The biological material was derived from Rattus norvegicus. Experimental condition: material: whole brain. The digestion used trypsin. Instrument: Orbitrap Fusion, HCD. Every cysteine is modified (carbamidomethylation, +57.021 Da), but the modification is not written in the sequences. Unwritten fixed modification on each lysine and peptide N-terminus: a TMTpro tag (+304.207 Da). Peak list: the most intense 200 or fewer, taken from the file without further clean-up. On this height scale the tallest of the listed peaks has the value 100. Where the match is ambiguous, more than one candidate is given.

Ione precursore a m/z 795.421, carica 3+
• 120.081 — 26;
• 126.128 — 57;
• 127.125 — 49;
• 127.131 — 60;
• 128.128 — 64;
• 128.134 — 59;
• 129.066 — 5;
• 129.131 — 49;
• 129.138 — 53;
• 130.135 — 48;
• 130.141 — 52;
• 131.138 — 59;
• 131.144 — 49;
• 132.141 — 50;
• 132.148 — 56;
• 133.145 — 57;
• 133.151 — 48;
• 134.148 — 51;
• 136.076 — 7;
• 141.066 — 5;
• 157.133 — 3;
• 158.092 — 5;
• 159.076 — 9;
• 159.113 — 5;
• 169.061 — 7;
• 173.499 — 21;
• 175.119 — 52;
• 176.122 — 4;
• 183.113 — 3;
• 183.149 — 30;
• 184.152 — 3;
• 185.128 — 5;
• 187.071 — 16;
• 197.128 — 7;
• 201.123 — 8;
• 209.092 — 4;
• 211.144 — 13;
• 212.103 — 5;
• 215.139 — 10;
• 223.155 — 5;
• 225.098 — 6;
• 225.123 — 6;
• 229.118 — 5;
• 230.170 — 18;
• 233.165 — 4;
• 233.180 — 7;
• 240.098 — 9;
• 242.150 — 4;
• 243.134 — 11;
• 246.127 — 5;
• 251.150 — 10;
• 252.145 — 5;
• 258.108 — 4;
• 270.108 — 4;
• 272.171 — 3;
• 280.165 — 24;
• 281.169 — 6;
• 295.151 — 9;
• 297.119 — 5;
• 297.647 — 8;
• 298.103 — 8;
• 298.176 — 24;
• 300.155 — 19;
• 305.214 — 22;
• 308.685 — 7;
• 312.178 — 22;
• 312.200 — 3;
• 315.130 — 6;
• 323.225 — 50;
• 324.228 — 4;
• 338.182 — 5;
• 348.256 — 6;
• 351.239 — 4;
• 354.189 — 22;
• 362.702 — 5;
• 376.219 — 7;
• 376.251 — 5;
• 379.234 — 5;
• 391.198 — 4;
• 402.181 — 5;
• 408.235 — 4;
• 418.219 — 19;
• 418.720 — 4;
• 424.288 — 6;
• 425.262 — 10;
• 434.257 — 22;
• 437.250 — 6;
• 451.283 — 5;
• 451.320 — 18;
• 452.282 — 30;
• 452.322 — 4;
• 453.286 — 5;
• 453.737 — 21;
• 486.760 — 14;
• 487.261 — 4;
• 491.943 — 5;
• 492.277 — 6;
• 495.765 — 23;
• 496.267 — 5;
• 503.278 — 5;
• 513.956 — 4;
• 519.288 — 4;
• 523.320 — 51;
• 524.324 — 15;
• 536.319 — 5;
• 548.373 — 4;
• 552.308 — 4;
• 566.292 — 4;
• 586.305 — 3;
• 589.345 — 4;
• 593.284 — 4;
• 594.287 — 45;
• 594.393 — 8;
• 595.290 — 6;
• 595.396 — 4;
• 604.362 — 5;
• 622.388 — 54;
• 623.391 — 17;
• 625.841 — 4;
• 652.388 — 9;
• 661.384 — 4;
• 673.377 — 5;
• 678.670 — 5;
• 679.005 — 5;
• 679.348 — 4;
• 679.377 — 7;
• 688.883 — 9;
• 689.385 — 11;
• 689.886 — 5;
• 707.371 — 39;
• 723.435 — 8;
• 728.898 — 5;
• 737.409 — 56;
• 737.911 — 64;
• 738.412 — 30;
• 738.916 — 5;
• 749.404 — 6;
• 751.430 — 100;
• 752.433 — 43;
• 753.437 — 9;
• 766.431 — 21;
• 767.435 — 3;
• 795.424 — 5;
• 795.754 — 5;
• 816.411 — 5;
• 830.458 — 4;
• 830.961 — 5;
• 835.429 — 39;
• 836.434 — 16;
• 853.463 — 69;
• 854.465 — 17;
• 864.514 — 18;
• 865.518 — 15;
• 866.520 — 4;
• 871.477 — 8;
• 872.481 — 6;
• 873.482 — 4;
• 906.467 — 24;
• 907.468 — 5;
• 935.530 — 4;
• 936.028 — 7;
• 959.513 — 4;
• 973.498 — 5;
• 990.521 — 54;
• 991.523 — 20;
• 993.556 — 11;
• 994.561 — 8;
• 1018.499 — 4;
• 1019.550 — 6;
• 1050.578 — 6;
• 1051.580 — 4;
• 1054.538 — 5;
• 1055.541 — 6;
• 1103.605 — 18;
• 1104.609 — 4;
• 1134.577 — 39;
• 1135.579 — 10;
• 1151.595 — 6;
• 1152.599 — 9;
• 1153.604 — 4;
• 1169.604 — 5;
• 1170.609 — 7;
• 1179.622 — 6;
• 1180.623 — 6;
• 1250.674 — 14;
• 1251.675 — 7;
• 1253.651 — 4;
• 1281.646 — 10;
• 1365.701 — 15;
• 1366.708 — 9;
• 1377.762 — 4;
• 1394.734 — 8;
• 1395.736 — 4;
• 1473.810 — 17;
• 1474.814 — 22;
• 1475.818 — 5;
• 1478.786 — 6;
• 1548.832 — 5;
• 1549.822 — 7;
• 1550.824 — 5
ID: ECLQALDFLHSNQVIHR - 99%
Mods: only the fixed ones | Calculated mass: 2383.2391 Da | Share of listed intensity explained: 55% | Backbone bonds with an ion: 15 of 16 | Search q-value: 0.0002 | From protein: Serine/threonine-protein kinase PAK 3 (Pak3, Q62829) | Location: 370-386 | Organism: Rattus norvegicus | Observed mass: 2383.241 Da
Annotated peaks: [(175.12, "y1"), (312.18, "y2"), (425.26, "y3"), (652.39, "y5"), (766.43, "y6"), (853.46, "y7"), (990.52, "y8"), (495.77, "y8^2"), (1103.61, "y9"), (552.31, "y9^2"), (1250.67, "y10"), (625.84, "y10^2"), (1365.70, "y11"), (1478.79, "y12"), (1549.82, "y13"), (434.26, "b1"), (594.29, "b2"), (707.37, "b3"), (835.43, "b4"), (906.47, "b5"), (1019.55, "b6"), (1134.58, "b7"), (1281.65, "b8"), (1394.73, "b9"), (158.09, "y1-NH3"), (295.15, "y2-NH3"), (408.24, "y3-NH3"), (749.40, "y6-NH3"), (973.50, "y8-NH3"), (486.76, "y8-H2O^2"), (566.29, "a2"), (679.38, "a3"), (1253.65, "a8"), (795.42, "prec^3"), (300.16, "int ALD"), (338.18, "int LHS"), (402.18, "int CLQ"), (120.08, "Imm-F"), (305.21, "intact tag"), (126.13, "reporter ion"), (127.13, "reporter ion"), (127.13, "reporter ion"), (128.13, "reporter ion"), (128.13, "reporter ion"), (129.13, "reporter ion"), (129.14, "reporter ion"), (130.14, "reporter ion"), (130.14, "reporter ion"), (131.14, "reporter ion"), (131.14, "reporter ion"), (132.14, "reporter ion"), (132.15, "reporter ion"), (133.15, "reporter ion"), (133.15, "reporter ion"), (134.15, "reporter ion"), (176.12, "y1+i"), (487.26, "y8-H2O^2+i"), (496.27, "y8^2+i"), (595.29, "b2+i"), (767.44, "y6+i"), (795.75, "prec^3+i"), (836.43, "b4+i"), (854.47, "y7+i"), (907.47, "b5+i"), (991.52, "y8+i"), (1104.61, "y9+i"), (1135.58, "b7+i"), (1251.68, "y10+i"), (1366.71, "y11+i"), (1395.74, "b9+i"), (1550.82, "y13+i")]